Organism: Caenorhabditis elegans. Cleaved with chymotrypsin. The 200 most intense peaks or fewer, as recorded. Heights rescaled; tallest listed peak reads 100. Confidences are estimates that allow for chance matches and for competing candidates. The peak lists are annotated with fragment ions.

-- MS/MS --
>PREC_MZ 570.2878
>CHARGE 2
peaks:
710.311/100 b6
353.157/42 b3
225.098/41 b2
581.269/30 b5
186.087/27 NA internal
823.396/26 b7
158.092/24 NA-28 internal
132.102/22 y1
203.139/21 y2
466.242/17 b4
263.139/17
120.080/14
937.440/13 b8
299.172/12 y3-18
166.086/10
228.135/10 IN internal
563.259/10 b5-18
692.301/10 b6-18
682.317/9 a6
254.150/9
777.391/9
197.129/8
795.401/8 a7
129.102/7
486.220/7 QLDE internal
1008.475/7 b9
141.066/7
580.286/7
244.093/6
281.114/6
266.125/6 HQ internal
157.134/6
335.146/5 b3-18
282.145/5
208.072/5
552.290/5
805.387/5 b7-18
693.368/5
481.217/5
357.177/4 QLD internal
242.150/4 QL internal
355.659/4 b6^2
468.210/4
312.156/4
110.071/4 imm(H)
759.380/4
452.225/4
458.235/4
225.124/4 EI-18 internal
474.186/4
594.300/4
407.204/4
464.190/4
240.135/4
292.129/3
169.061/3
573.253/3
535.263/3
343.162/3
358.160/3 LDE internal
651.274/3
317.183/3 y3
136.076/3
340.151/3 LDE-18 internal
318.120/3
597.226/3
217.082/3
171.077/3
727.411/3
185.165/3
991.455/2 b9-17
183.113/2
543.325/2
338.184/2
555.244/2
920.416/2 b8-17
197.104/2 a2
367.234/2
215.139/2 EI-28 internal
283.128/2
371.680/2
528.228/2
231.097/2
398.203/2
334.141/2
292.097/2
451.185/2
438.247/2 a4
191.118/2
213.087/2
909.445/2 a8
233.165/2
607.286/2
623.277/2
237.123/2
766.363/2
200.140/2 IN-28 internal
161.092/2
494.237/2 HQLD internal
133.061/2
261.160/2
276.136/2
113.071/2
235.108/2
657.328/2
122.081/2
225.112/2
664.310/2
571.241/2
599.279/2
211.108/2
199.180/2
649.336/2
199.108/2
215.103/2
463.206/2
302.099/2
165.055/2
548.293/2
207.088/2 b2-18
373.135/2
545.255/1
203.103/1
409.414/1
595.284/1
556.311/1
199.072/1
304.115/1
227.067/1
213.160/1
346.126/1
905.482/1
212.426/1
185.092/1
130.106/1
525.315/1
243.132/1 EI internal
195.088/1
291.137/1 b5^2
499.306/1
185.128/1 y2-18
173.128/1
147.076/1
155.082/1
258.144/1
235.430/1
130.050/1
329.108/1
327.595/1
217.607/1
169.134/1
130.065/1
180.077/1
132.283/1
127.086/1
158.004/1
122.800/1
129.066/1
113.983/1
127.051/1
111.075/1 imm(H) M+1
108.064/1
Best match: SHQLDEINAL
Certainty: high
Modifications: none
Bonds covered: 8 of 9
Neutral mass: 1138.561 Da
Order not shown by the fragments: S1-H2